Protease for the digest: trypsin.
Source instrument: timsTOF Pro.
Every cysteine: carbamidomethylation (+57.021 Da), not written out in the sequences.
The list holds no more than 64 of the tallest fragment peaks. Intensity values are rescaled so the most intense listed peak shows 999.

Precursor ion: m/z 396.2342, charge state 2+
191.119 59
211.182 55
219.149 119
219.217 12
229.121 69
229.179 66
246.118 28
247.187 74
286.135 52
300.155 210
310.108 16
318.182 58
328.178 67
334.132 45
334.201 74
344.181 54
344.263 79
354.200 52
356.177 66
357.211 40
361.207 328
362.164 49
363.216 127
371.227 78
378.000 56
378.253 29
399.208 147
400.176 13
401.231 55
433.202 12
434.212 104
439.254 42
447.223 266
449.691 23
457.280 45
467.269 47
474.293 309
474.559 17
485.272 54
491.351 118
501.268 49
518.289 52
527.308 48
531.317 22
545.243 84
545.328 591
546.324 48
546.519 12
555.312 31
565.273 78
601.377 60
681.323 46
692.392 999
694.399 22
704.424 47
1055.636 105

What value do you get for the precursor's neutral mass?
From (m/z − 1.00728) × 2 we get 790.454 Da.

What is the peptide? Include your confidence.
VFAIDVK
Probability: 0.95
Other possibilities: -

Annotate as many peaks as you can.
219.149 (a(2)); 300.155 (internal AID); 318.182 (b(3)); 344.181 (y(3)-NH3); 361.207 (y(3)); 447.223 (internal FAID); 474.293 (y(4)); 545.328 (y(5)); 692.392 (y(6))

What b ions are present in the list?
b3.

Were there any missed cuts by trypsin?
None present.

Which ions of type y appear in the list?
y3, y4, y5 and y6.

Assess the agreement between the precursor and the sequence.
Referenced to the computed m/z of 396.2367, the error is -6.4 ppm.